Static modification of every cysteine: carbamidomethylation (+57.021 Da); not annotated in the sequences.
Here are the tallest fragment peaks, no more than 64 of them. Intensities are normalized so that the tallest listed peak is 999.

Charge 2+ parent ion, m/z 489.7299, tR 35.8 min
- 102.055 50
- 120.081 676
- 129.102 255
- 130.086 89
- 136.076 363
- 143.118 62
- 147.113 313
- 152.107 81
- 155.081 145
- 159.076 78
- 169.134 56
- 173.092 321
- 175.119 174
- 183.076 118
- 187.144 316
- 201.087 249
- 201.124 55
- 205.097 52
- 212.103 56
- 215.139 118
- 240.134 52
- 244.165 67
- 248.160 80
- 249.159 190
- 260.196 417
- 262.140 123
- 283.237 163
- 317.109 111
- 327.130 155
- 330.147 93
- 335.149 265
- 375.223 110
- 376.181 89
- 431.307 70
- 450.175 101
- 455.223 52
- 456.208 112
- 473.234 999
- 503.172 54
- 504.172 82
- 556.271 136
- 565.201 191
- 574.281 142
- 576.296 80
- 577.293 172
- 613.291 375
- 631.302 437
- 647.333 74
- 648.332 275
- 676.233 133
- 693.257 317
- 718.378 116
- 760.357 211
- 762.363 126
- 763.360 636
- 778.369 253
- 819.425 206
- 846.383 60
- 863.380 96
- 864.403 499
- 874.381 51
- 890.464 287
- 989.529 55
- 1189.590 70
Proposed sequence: EAFGTPNDK
Certainty: very strong
Lower-ranked matches: nothing close
Calculated mass: 977.4454 Da
Mass error: -0.2 ppm
From protein: Fumarylacetoacetase-like C-terminal domain-containing protein (g.39909, A0A1B6GRW8)
Neutral mass: 977.445 Da
Labelled peaks:
- 102.055 50 = a1+
- 120.081 676 = immonium F
- 129.102 255 = y1-H2O+
- 130.086 89 = y1-NH3+
- 136.076 363 = ?
- 143.118 62 = ?
- 147.113 313 = y1+
- 152.107 81 = ?
- 155.081 145 = ?
- 159.076 78 = internal-GT
- 169.134 56 = ?
- 173.092 321 = a2+
- 175.119 174 = ?
- 183.076 118 = b2-H2O+
- 187.144 316 = ?
- 201.087 249 = b2+
- 201.124 55 = ?
- 205.097 52 = internal-FG
- 212.103 56 = internal-PN
- 215.139 118 = ?
- 240.134 52 = ?
- 244.165 67 = ?
- 248.160 80 = ?
- 249.159 190 = ?
- 260.196 417 = ?
- 262.140 123 = y2+
- 283.237 163 = ?
- 317.109 111 = ?
- 327.130 155 = internal-PND
- 330.147 93 = b3-H2O+
- 335.149 265 = ?
- 375.223 110 = ?
- 376.181 89 = y3+
- 431.307 70 = ?
- 450.175 101 = ?
- 455.223 52 = y4-H2O+
- 456.208 112 = y4-NH3+
- 473.234 999 = y4+
- 503.172 54 = ?
- 504.172 82 = ?
- 556.271 136 = y5-H2O+
- 565.201 191 = ?
- 574.281 142 = y5+
- 576.296 80 = ?
- 577.293 172 = ?
- 613.291 375 = y6-H2O+
- 631.302 437 = y6+
- 647.333 74 = ?
- 648.332 275 = ?
- 676.233 133 = ?
- 693.257 317 = ?
- 718.378 116 = ?
- 760.357 211 = y7-H2O+
- 762.363 126 = ?
- 763.360 636 = ?
- 778.369 253 = y7+
- 819.425 206 = ?
- 846.383 60 = ?
- 863.380 96 = ?
- 864.403 499 = ?
- 874.381 51 = ?
- 890.464 287 = ?
- 989.529 55 = ?
- 1189.590 70 = ?

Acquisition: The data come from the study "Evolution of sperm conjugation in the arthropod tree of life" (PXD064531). Sample details: organism: Cuerna striata; material: spermatostyles (pooled from several males); extract: SDS-PAGE gel slice, in-gel tryptic digest; fraction: gel slice 4. Proteolysis was carried out with trypsin. Instrument: Orbitrap Fusion Lumos.